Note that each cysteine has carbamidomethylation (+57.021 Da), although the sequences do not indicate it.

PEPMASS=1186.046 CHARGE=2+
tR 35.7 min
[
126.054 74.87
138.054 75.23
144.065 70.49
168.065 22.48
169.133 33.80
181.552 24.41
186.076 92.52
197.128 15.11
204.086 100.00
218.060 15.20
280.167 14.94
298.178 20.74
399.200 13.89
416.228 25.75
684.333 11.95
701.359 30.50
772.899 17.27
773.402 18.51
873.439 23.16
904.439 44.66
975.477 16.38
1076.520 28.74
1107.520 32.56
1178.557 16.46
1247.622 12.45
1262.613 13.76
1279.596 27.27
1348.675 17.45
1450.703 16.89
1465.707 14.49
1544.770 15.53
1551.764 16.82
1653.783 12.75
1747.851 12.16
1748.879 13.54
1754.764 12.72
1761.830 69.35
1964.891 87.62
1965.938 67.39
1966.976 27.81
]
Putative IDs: unidentified
Measured neutral mass: 2370.077 Da

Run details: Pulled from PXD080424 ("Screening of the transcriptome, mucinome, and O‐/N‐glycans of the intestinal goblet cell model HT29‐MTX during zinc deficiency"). Sample origin: Homo sapiens. The study asks how zinc deficiency changes the secreted mucin O-glycoproteome (mucinome) of the human goblet cell model HT29-MTX. Cells were grown under zinc deficient, zinc adequate and control conditions in biological triplicates, and mucins in the culture supernatant (plus one cell lysate) were enriched and analysed by glycoproteomics. The digesting enzyme was trypsin. The instrument was Orbitrap Eclipse, and the fragmentation method was HCD.